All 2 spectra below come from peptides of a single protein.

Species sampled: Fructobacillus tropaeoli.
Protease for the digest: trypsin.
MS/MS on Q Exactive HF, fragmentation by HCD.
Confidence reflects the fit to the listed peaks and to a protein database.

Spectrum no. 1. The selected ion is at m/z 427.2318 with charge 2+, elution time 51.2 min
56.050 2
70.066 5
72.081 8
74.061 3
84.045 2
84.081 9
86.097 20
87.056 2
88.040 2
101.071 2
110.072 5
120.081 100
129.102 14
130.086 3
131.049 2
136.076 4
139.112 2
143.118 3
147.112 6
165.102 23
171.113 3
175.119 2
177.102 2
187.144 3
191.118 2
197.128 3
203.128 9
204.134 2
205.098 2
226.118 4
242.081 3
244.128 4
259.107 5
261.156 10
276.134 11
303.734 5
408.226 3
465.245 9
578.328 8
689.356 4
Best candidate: FQIGFNK (very high)
Annotated peaks:
56.050 2 ?
70.066 5 ?
72.081 8 ?
74.061 3 ?
84.045 2 imm. Q-17
84.081 9 imm. K-17
86.097 20 imm. L/I
87.056 2 imm. N
88.040 2 ?
101.071 2 imm. Q
110.072 5 ?
120.081 100 imm. F
129.102 14 y1-18
130.086 3 y1-17
131.049 2 ?
136.076 4 ?
139.112 2 ?
143.118 3 internal-IG-28
147.112 6 y1
165.102 23 ?
171.113 3 internal-IG
175.119 2 ?
177.102 2 internal-GF-28
187.144 3 ?
191.118 2 ?
197.128 3 ?
203.128 9 ?
204.134 2 ?
205.098 2 internal-GF
226.118 4 ?
242.081 3 ?
244.128 4 y2-17
259.107 5 b2-17
261.156 10 y2
276.134 11 b2
303.734 5 ?
408.226 3 y3
465.245 9 y4
578.328 8 y5
689.356 4 y6-17

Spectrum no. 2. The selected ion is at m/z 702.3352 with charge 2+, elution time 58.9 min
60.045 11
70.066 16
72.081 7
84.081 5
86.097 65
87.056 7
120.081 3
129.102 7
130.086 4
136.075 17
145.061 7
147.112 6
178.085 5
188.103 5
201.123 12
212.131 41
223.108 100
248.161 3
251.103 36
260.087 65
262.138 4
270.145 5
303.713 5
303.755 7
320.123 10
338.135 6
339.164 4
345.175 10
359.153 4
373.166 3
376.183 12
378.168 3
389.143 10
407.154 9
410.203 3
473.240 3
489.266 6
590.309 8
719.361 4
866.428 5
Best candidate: SYSSIFETLNDK (very high)
Annotated peaks:
60.045 11 a1
70.066 16 ?
72.081 7 ?
84.081 5 imm. K-17
86.097 65 imm. L/I
87.056 7 imm. N
120.081 3 imm. F
129.102 7 y1-18
130.086 4 y1-17
136.075 17 imm. Y
145.061 7 ?
147.112 6 y1
178.085 5 ?
188.103 5 ?
201.123 12 internal-SI
212.131 41 ?
223.108 100 a2
248.161 3 ?
251.103 36 b2
260.087 65 ?
262.138 4 y2
270.145 5 ?
303.713 5 ?
303.755 7 ?
320.123 10 b3-18
338.135 6 b3
339.164 4 ?
345.175 10 ?
359.153 4 y3-17
373.166 3 ?
376.183 12 y3
378.168 3 internal-FET
389.143 10 ?
407.154 9 b4-18
410.203 3 ?
473.240 3 ?
489.266 6 y4
590.309 8 y5
719.361 4 y6
866.428 5 y7

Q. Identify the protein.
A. ribonucleoside-diphosphate reductase (nrdF, A0A3F3HC31).

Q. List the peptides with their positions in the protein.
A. SYSSIFETLNDK (109-120), FQIGFNK (208-214).

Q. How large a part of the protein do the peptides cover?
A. 6% coverage, from 19 of 324 residues.